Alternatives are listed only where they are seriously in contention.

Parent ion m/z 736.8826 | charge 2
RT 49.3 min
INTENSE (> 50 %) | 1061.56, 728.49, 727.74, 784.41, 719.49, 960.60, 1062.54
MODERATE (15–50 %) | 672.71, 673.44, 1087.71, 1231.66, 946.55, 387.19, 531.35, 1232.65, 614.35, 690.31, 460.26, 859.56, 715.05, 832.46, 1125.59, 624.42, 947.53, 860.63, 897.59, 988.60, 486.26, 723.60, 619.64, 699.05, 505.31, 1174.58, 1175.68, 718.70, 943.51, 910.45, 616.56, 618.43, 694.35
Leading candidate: AGIGLDNVDIEAASK [almost certain, 99%]
Formula: C62H105N17O24
Theoretical neutral mass: 1471.7518 Da
Error: -0.8 ppm
Matched intensity: 41%
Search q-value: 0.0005
Precursor neutral mass: 1471.751 Da
Ions assigned: 505.31 [y5]; 531.35 [y10(2+)]; 616.56 [y12(2+)]; 618.43 [y6]; 624.42 [b7-NH3]; 672.71 [y13(2+)]; 727.74 [prec-H2O(2+)]; 832.46 [y8]; 946.55 [y9]; 947.53 [y9 13C]; 1061.56 [y10]; 1062.54 [y10 13C]; 1174.58 [y11]; 1231.66 [y12]; 1232.65 [y12 13C]

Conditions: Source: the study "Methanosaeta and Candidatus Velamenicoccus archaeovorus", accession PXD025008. Conditions of this sample: run type: fraction series; organism: Methanosaeta and Candidatus Velamenicoccus archaeovorus (enrichment culture); material: cells; medium: methanogenic medium with limonene as carbon source; fraction: gel slice 10. The protein sample was treated with trypsin for digestion. Spectra were acquired by CID fragmentation; the instrument was LTQ Orbitrap Velos. Expect fragment mass errors of up to 0.5 m/z.